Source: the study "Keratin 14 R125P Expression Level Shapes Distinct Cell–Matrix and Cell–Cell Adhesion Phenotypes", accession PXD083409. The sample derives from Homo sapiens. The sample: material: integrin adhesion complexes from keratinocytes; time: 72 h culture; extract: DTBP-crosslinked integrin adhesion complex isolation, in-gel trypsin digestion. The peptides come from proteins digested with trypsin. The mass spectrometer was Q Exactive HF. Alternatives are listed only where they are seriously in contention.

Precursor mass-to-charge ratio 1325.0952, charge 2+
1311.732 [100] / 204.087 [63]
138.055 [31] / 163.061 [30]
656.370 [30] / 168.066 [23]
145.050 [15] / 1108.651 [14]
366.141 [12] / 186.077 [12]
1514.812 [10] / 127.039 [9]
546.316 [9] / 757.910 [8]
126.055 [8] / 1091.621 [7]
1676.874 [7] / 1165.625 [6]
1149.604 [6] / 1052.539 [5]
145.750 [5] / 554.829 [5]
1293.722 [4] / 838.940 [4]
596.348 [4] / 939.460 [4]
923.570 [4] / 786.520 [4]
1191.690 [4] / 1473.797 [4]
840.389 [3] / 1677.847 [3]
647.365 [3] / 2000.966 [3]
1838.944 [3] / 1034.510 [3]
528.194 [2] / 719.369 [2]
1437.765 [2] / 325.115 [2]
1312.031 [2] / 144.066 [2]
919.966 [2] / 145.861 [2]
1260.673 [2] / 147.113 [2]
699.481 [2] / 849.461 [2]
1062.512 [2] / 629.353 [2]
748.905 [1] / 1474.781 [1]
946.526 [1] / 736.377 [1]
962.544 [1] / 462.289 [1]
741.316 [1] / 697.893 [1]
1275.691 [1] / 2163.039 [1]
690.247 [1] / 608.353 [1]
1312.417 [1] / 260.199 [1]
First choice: AN(+1540.53)HSGAVVLLK
Reliability: 0.90
Modifications: an N-glycan of composition HexNAc2Hex7 on N2
Molecular formula: C107H181N17O59
Mass error: +2.8 ppm
Bonds covered: 5 of 10
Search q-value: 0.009
Protein match: Integrin alpha-6 (ITGA6, P23229)
Species: Homo sapiens
Precursor neutral mass: 2648.176 Da
Order not shown by the fragments: A1-N2, H3-S4, G5-V8
Annotated peaks: 138.055 oxonium HexNAc fragment, 144.066 oxonium HexNAc fragment, 147.113 y1, 168.066 oxonium HexNAc-2H2O, 186.077 oxonium HexNAc-H2O, 204.087 oxonium HexNAc, 260.199 y2, 366.141 oxonium HexHexNAc, 462.289 y9²⁺, 528.194 oxonium Hex2HexNAc, 554.829 Y0²⁺, 656.370 Y1²⁺, 699.481 y7, 736.377 b8, 757.910 Y2²⁺, 838.940 Y3²⁺, 849.461 b9, 919.966 Y4²⁺, 923.570 y9, 962.544 b10, 1108.651 Y0, 1311.732 Y1, 1514.812 Y2, 1676.874 Y3, 2000.966 Y5